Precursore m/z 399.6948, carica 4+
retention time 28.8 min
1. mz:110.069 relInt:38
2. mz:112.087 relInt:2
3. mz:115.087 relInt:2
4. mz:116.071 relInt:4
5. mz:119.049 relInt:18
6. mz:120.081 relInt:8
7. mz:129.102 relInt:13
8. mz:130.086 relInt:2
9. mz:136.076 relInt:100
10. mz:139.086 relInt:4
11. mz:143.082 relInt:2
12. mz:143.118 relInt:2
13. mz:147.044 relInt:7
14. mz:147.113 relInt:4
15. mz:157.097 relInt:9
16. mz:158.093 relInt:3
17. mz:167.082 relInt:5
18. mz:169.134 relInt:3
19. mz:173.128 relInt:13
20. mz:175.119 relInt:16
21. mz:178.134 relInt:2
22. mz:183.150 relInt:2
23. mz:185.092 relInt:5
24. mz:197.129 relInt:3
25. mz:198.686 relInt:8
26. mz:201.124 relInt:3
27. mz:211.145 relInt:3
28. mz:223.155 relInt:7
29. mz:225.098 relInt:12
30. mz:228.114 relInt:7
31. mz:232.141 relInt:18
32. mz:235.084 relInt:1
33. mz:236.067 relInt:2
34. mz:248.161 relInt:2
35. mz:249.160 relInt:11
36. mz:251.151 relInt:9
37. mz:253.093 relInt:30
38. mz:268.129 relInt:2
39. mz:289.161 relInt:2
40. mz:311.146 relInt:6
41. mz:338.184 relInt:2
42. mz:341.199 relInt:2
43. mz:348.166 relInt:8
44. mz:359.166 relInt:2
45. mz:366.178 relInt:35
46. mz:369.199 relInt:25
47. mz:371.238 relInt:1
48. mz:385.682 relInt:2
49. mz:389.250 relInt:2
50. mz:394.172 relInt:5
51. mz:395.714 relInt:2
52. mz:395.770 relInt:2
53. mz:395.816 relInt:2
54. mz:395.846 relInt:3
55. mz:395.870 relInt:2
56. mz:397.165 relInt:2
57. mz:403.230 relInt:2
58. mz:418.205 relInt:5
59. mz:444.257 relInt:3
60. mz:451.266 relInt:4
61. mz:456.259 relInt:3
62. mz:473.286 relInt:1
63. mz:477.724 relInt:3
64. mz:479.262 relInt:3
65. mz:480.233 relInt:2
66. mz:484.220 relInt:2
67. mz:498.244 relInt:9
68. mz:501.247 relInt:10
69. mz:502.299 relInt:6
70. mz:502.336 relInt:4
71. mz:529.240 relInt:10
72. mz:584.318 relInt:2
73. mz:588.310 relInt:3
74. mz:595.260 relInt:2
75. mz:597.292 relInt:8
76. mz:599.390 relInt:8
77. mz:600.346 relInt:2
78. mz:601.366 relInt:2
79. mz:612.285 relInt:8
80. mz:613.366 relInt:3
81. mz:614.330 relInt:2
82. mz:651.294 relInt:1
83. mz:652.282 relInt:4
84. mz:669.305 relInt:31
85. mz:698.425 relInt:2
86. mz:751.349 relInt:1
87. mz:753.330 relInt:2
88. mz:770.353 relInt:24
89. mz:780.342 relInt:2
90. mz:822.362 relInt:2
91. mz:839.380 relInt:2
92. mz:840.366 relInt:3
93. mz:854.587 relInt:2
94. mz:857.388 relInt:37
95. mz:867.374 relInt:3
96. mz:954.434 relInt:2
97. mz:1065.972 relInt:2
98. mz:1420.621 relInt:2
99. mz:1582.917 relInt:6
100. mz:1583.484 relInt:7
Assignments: 110.069 is Imm-H | 112.087 is Imm-R-NH3 | 136.076 is Imm-Y | 157.097 is internal PS-CO | 158.093 is y1-NH3+ | 167.082 is internal PS-H2O | 175.119 is y1+ | 183.150 is internal LP-CO | 185.092 is internal PS | 211.145 is internal LP | 223.155 is internal HL-CO | 225.098 is internal DH-CO | 232.141 is y2+ | 249.160 is a2+ | 251.151 is internal HL | 253.093 is internal DH | 366.178 is internal LDH | 369.199 is y3+ | 385.682 is y7++ | 477.724 is y9++ | 479.262 is internal LDHL | 480.233 is y4-H2O+ | 498.244 is y4+ | 501.247 is a4+ | 529.240 is b4+ | 595.260 is y5-NH3+ | 612.285 is y5+ | 651.294 is y6-H2O+ | 652.282 is y6-NH3+ | 669.305 is y6+ | 753.330 is y7-NH3+ | 770.353 is y7+ | 839.380 is y8-H2O+ | 840.366 is y8-NH3+ | 857.388 is y8+ | 954.434 is y9+
Best candidate: YLDHLPSTGNEHGR
Match probability: 99%
Modifications: none
Chemical formula: C68H102N22O23
Precursor error: +0.8 ppm
Matched intensity: 67%
Observed mass: 1594.750 Da
Stretches of unproven order: Y1-H4
Apparently also in the isolation window: VPVVVER, 2+, precursor 399.25. Ions: 197.129 is b2+ | 403.230 is y3+ | 502.299 is y4+ | 601.366 is y5+ | 698.425 is y6+

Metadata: Sample species: Schistosoma mansoni. Sample conditions: material: esophageal fragment; time: adult, 45 days after mouse infection. Digestion protease: trypsin.